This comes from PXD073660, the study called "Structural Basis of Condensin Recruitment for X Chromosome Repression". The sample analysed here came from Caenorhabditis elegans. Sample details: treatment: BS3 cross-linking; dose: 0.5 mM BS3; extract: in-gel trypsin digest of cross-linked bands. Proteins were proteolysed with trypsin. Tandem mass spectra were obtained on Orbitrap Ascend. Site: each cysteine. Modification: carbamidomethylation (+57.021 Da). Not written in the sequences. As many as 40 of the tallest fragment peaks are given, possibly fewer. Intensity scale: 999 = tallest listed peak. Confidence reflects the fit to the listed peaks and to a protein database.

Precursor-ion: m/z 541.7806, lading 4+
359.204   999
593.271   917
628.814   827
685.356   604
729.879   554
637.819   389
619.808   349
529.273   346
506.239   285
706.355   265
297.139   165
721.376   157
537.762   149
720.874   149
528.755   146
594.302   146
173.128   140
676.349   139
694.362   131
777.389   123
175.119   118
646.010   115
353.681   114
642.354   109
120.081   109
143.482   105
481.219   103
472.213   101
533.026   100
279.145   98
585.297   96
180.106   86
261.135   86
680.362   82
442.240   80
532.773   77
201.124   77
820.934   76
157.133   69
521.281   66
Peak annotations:
173.128  int. LS-CO
175.119  y1
180.106  y3++
201.124  int. LS
261.135  b2-H2O
279.145  b2
297.139  y5++
353.681  y6++
359.204  y3
442.240  y4-CH4SO
472.213  b8-H2O++
481.219  b8++
506.239  y4
528.755  b9-H2O++
529.273  y5-CH4SO
537.762  b9++
585.297  b10-H2O++
593.271  y5
594.302  b10++
628.814  b11-H2O++
637.819  b11++
642.354  y6-CH4SO
685.356  b12-H2O++
694.362  b12++
706.355  y6
720.874  b13-H2O++
721.376  b13-H2O++ isotope
729.879  b13++
777.389  y7
820.934  b15-H2O++
Candidate: [+42.0106]-VHINGCHTLLSLALSM[+15.9949]PSR - high
Modifications: acetylation on the N-terminus and oxidation on M16
Share of listed intensity explained: 86%
Cleavages seen: 11 of 18
From protein: Condensin complex subunit dpy-26 (dpy-26, G5EGE9)
Organism: Caenorhabditis elegans
Measured neutral mass: 2163.093 Da